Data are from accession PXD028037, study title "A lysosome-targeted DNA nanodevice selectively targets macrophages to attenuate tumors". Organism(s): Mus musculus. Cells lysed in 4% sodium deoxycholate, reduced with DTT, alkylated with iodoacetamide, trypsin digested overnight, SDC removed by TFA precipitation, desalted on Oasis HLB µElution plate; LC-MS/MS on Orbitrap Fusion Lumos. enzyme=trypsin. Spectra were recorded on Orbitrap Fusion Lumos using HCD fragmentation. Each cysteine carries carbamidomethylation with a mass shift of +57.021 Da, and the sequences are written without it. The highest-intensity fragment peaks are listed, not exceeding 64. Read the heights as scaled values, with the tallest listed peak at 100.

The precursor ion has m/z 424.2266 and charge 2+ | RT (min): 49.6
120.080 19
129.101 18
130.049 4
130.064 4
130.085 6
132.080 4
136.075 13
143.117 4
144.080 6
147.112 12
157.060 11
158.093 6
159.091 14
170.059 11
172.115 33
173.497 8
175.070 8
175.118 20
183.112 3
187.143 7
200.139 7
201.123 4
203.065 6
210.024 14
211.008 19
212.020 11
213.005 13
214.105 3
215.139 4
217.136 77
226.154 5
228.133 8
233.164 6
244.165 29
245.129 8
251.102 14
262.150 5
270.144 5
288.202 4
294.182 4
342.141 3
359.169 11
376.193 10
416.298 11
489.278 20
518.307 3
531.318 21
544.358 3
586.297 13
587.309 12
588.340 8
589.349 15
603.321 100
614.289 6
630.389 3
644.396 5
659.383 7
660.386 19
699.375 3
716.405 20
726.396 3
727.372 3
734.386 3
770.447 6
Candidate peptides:
1. MGGLLNSR 0.70
2. MAGVGAVSR 0.30
More than one peptide fits the precursor and some of the fragments.
Assignments (top candidate): 175.118: y1 +R, 262.150: y2 +S, 376.193: y3 +N, 489.278: y4 +L, 659.383: y6 +GL, 716.405: y7 +G, 359.169: b4, 586.297: b6 +LN, 158.093: y1-NH3, 699.375: y7-NH3